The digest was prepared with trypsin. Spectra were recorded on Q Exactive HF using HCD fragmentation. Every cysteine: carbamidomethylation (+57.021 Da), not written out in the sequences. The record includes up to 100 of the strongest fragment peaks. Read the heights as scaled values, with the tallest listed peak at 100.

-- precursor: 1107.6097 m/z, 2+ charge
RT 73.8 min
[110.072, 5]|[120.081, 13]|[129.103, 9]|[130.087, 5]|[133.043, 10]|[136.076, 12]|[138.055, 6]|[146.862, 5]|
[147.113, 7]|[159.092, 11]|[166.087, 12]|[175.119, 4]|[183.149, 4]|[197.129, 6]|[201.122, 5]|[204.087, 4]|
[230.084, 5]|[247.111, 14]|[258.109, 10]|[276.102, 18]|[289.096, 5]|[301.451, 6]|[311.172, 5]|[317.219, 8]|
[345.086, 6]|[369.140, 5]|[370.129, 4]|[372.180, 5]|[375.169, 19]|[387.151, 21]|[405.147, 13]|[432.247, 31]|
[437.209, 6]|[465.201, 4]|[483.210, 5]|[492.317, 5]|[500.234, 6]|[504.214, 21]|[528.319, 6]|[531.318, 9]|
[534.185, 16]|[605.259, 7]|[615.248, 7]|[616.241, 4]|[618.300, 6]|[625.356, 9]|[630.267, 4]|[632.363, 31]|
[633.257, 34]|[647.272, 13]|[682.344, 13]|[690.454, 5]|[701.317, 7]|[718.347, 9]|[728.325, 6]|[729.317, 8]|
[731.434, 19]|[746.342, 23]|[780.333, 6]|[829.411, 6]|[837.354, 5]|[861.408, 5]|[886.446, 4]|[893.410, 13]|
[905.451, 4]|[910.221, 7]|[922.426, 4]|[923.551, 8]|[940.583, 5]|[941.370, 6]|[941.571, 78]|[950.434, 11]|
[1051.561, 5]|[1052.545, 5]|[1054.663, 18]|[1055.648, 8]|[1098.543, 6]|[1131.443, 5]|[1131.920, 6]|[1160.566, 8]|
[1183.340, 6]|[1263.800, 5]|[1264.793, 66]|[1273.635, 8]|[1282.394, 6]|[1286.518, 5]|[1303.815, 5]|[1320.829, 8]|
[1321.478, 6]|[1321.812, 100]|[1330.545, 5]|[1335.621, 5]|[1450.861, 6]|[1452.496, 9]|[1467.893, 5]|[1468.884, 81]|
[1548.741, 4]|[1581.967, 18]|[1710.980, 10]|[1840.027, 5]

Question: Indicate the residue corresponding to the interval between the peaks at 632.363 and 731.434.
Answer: A gap of 99.071 fits valine (V), residue mass 99.068.

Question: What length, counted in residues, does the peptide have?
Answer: 20 residues long.

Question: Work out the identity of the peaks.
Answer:
| m/z | ion |
|---|---|
| 147.113 | y1 +K |
| 317.219 | y3 +GL |
| 432.247 | y4 +N(deam) |
| 531.318 | y5 +V |
| 632.363 | y6 +T |
| 731.434 | y7 +V |
| 941.571 | y9 +PI |
| 1054.663 | y10 +L |
| 1264.793 | y12 +PI |
| 1321.812 | y13 +G |
| 1468.884 | y14 +F |
| 1581.967 | y15 +I |
| 247.111 | b2 +VM(ox) |
| 375.169 | b3 +Q |
| 504.214 | b4 +E |
| 633.257 | b5 +E |
| 746.342 | b6 +I |
| 893.410 | b7 +F |
| 950.434 | b8 +G |
| 1160.566 | b10 +PI |
| 129.103 | y1-H2O |
| 130.087 | y1-NH3 |
| 923.551 | y9-H2O |
| 1303.815 | y13-H2O |
| 1450.861 | y14-H2O |
| 311.172 | b3-CH4SO |
| 615.248 | b5-H2O |
| 682.344 | b6-CH4SO |
| 728.325 | b6-H2O |
| 729.317 | b6-NH3 |
| 829.411 | b7-CH4SO |
| 605.259 | a5 |
| 718.347 | a6 |
| 201.122 | internal-VT |
| 258.109 | internal-QE |
| 276.102 | internal-M(ox)Q |
| 369.140 | internal-QEE-H2O |
| 372.180 | internal-EEI |
| 387.151 | internal-QEE |
| 405.147 | internal-M(ox)QE |
| 500.234 | internal-QEEI |
| 534.185 | internal-M(ox)QEE |
| 625.356 | internal-PIVTVN(deam) |
| 120.081 | imm F |

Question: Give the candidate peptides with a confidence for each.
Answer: VM(ox)QEEIFGPILPIVTVN(deam)GLK, probability 0.99

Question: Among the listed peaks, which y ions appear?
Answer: y1, y3, y4, y5, y6, y7, y9, y10, y12, y13, y14 and y15.

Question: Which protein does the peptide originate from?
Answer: Aldehyde dehydrogenase family 3 member A2a isoform X1 (aldh3a2a, A0A8M3ASN0), residues 330 to 349.

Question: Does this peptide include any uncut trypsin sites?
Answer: None.

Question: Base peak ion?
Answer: The identity of the m/z 1321.812 peak is y13: the last 13 residues (GPILPIVTVNGLK), charge 1+.